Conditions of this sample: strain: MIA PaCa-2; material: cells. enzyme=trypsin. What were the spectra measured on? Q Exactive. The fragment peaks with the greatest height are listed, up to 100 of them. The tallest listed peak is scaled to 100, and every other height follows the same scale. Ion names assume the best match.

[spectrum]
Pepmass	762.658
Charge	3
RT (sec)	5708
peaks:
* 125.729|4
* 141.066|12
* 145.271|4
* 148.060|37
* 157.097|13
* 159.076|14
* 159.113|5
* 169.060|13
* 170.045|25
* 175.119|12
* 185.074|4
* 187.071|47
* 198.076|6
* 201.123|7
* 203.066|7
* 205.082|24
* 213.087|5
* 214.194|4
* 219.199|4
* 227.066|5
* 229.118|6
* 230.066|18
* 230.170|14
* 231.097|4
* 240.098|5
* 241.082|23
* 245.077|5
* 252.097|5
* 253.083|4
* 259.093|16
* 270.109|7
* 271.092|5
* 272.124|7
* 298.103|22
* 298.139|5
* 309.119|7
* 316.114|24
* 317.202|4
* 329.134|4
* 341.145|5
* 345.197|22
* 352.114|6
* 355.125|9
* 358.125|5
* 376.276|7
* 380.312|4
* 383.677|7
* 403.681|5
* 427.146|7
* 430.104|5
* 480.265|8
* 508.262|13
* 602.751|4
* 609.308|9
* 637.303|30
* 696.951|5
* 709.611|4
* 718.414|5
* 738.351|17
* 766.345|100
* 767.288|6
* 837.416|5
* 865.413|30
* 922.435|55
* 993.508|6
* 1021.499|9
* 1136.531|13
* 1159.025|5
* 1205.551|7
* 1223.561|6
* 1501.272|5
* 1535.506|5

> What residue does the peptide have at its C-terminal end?
Glutamate (E).

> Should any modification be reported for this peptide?
Yes - a TMT 6/10/11-plex tag on the N-terminus.

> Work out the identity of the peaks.
148.060 (y1) | 205.082 (y2) | 345.197 (b1) | 508.262 (b2) | 637.303 (b3) | 766.345 (b4) | 865.413 (b5) | 922.435 (b6) | 1021.499 (b7) | 1136.531 (b8) | 1223.561 (b9) | 187.071 (y2-H2O) | 316.114 (y3-H2O) | 1205.551 (b9-H2O) | 317.202 (a1) | 480.265 (a2) | 609.308 (a3) | 738.351 (a4) | 837.416 (a5) | 993.508 (a7) | 157.097 (internal VG) | 201.123 (internal EV-CO) | 203.066 (internal DS) | 229.118 (internal EV) | 231.097 (internal EE-CO) | 241.082 (internal EE-H2O) | 259.093 (internal EE) | 272.124 (internal GVD) | 230.170 (whole tag)

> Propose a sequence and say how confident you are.
(+229.16)-DYEEVGVDSVEGEGEEEGE [0.99]

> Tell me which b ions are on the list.
b1, b2, b3, b4, b5, b6, b7, b8 and b9.

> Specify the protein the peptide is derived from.
Tubulin alpha-1A chain (TUBA1A, Q71U36), residues 431 to 449 (not unique: other genes encoding it, 1).

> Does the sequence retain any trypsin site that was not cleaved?
The peptide contains none.

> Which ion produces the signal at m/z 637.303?
The peak at m/z 637.303 is b3: the first 3 residues (DYE), charge 1+.